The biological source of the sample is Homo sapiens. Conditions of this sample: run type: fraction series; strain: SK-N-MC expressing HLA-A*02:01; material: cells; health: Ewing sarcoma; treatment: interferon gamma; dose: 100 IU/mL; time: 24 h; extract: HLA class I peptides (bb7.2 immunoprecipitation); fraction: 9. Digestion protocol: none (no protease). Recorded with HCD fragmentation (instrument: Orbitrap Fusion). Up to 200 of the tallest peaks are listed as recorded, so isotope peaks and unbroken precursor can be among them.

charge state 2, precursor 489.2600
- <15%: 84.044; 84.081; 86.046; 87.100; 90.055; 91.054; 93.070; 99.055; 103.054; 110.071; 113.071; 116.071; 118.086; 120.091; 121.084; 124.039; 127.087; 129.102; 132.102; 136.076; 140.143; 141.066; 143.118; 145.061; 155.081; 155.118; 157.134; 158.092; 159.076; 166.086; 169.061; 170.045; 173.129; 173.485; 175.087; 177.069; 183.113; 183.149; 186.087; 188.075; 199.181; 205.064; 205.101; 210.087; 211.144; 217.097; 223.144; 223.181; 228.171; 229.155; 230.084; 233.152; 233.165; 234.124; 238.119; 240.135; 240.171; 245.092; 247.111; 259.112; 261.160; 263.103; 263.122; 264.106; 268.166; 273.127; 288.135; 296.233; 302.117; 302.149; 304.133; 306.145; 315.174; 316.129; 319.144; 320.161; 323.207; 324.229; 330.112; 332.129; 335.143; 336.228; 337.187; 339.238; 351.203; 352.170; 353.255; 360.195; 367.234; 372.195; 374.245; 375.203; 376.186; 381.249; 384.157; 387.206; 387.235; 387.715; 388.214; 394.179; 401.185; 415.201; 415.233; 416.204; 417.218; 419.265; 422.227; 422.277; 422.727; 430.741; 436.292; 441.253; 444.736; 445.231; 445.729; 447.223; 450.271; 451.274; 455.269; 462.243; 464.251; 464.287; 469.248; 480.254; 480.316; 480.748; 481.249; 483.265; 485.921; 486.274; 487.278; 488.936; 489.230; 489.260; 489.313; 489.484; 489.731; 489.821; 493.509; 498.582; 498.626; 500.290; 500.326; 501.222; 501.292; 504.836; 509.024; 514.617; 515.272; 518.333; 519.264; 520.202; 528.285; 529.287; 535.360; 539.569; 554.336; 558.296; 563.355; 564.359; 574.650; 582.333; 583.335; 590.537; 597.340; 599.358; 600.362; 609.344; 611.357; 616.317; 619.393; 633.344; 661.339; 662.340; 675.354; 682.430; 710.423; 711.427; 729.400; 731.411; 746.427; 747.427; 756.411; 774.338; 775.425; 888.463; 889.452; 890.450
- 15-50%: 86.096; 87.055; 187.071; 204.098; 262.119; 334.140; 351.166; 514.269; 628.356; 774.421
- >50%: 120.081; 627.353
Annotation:
ion	m/z
immonium F	120.081
b6	627.353
y2	204.098
immonium L/I	86.096
b7	774.421
internal FN	262.119
y3-NH3	334.140
b5	514.269
y3	351.166
b6 isotope	628.356
immonium N	87.055
y2-NH3	187.071
b6-CH4SO	563.355
a6	599.358
b7 isotope	775.425
a5	486.274
internal M(+15.99)GPL	415.201
internal PL-CO	183.149
internal GPL	268.166
immonium F isotope	121.084
b2	247.111
internal GP	155.081
parent-NH3(2+)	480.748
b7-CH4SO	710.423
internal M(+15.99)GP	302.117
b5-CH4SO	450.271
internal PL	211.144
a7	746.427
b8	888.463
b5 isotope	515.272
b6-CH4SO isotope	564.359
internal M(+15.99)G	205.064
parent-H2O(2+)	480.254
b3	304.133
y2-H2O	186.087
y1	90.055
y3-NH3 isotope	335.143
a6 isotope	600.362
internal IF-CO	233.165
y3 isotope	352.170
parent(2+)	489.260
internal GP-CO	127.087
parent-NH3(2+) isotope	481.249
internal GPLI	381.249
internal IF	261.160
internal FN isotope	263.122
y4	464.251
b2-CH4SO	183.113
internal IFN	375.203
b6-H2O	609.344
internal FN-CO	234.124
internal PLI	324.229
b7-CH4SO isotope	711.427
y4-NH3	447.223
a5 isotope	487.278
y2 isotope	205.101
internal M(+15.99)GPL isotope	416.204
a7 isotope	747.427
b3-CH4SO	240.135
immonium L/I isotope	87.100
y2-NH3 isotope	188.075
b4	401.185
b5-CH4SO isotope	451.274
y7	731.411
internal LIF	374.245
internal M(+15.99)G-CO	177.069
b7-H2O	756.411
b4-CH4SO	337.187
Leading candidate: VM(+15.99)GPLIFNA
Certainty: 0.99
Modified residues: oxidation on M2
Matched intensity: 72%
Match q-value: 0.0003
Protein: AF4/FMR2 family member 4 (AFF4, Q9UHB7)
Location: 1130-1138